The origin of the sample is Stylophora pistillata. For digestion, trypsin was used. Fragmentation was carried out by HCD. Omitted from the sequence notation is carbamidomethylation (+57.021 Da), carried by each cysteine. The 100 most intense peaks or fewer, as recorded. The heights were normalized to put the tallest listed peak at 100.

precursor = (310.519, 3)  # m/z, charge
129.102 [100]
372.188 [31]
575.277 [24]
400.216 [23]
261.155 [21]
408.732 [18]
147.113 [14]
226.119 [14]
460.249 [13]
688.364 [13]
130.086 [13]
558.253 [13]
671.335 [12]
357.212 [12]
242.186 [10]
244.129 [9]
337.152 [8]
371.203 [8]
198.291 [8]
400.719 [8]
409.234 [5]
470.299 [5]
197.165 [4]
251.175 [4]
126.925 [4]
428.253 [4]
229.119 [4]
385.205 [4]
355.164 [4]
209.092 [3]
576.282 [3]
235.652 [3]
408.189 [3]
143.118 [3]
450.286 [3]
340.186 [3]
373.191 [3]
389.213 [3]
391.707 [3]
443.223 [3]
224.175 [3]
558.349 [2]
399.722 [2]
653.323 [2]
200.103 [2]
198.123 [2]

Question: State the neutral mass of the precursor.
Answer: The calculation (m/z − 1.00728) × 3 returns 928.535 Da.

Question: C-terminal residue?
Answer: K (lysine).

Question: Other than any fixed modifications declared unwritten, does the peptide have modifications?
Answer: No.

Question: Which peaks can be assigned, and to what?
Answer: 147.113 y1 +K | 261.155 y2 +N | 389.213 y3 +Q | 460.249 y4 +A | 575.277 y5 +D | 688.364 y6 +L | 408.732 y7²⁺ +K | 242.186 b2 +LK | 470.299 b4 +LD | 235.652 b4²⁺ | 129.102 y1-H2O | 130.086 y1-NH3 | 244.129 y2-NH3 | 371.203 y3-H2O | 372.188 y3-NH3 | 443.223 y4-NH3 | 558.253 y5-NH3 | 671.335 y6-NH3 | 400.216 y7-NH3²⁺ | 224.175 b2-H2O | 200.103 internal AQ | 229.119 internal LD | 357.212 internal KLD | 428.253 internal KLDA | 373.191 y3-NH3 isotope | 400.719 y7-NH3²⁺ isotope | 409.234 y7²⁺ isotope | 576.282 y5 isotope

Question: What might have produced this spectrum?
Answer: LKLDAQNK
Confidence: 99%

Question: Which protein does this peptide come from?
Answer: Myosin heavy chain, striated muscle (AWC38_SpisGene5058, A0A2B4SM05), residues 1312 to 1319.

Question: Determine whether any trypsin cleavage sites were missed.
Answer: 1, after K2.

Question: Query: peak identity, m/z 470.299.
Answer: The peak at m/z 470.299 comes from b4, that is, the first 4 residues (LKLD), charge 1+.